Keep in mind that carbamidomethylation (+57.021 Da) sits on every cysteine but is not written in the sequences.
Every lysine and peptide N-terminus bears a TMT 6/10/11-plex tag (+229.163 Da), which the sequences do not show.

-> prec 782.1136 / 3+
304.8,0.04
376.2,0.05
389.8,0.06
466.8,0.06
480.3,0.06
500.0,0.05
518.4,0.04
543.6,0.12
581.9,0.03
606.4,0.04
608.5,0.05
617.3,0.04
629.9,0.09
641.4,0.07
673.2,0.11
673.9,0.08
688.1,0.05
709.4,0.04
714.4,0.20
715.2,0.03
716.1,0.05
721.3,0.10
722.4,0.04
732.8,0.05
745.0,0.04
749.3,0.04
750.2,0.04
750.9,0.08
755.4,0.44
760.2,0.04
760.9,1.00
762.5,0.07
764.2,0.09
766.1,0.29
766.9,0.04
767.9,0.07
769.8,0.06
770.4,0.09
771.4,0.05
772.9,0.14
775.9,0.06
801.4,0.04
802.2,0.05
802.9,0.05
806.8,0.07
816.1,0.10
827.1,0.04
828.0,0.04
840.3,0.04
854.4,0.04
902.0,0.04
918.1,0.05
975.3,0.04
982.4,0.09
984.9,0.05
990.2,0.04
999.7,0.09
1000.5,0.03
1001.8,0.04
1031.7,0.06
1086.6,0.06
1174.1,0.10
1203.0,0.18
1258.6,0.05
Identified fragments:
y1 +K: 376.2
y4 +GAL: 617.3
y5 +P: 714.4
y6 +S: 801.4
y8 +PT: 999.7
y9 +S: 1086.6
b9: 1258.6
b9++: 629.9
b10++ +S: 673.2
b12++ +PT: 772.9
b13++ +S: 816.1
y9++ or y3-NH3: 543.6
y5 13C: 715.2
Peptide candidates:
  M[Oxidation]ERPSISVISPTSPGALK - 0.99
Modified residues: oxidation on M1
Chemical formula: C97[13C]8H180N24[15N]2O31S
Error: -2.0 ppm
Intensity explained: 20%
Cleavages seen: 6 of 17
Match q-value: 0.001
Measured neutral mass: 2343.319 Da

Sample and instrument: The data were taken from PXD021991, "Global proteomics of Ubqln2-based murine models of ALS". Species listed for the study: Homo sapiens and Mus musculus. Cleavage enzyme: trypsin. For these spectra the fragmentation method was CID. Fragment tolerance: 0.5 m/z.